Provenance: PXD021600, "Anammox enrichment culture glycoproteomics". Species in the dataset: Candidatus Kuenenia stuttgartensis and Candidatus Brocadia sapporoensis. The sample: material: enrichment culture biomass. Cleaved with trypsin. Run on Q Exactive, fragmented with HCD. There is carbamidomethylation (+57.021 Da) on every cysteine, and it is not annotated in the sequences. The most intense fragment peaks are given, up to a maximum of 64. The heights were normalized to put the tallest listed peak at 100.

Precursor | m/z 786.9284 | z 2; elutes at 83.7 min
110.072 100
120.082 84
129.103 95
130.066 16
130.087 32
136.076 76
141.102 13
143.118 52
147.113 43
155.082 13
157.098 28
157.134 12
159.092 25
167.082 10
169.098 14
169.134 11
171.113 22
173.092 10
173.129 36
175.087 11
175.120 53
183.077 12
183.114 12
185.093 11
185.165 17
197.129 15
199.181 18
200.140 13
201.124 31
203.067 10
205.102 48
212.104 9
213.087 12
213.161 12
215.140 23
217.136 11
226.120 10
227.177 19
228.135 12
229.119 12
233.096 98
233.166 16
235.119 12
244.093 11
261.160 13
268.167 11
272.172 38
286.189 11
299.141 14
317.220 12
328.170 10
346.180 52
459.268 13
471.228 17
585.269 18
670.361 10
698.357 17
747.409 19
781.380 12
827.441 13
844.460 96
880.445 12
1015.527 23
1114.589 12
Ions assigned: imm F at 120.08; y1-H2O at 129.10; y1-NH3 at 130.09; y1 at 147.11; a2 at 205.10; b2 at 233.10; b3-H2O at 328.17; b3 at 346.18; b4 at 459.27; int PPFE at 471.23; int PPFEN at 585.27; int PPFENI at 698.36; y6 at 747.41; y7-NH3 at 827.44; y7 at 844.46; y9 at 1015.53; y10 at 1114.59
Proposed peptide: TMILVGNPPFENIK 99%
PTMs: none
Formula: C72H117N17O20S
Calculated monoisotopic mass: 1571.8382 Da
Precursor mass error: +2.6 ppm
Explained intensity: 42%
Backbone bonds with an ion: 7 of 13
Protein: site-specific DNA-methyltransferase (adenine-specific) (KsCSTR_25350, A0A2C9CLA9)
Location: 422-435
Taxon: Kuenenia stuttgartiensis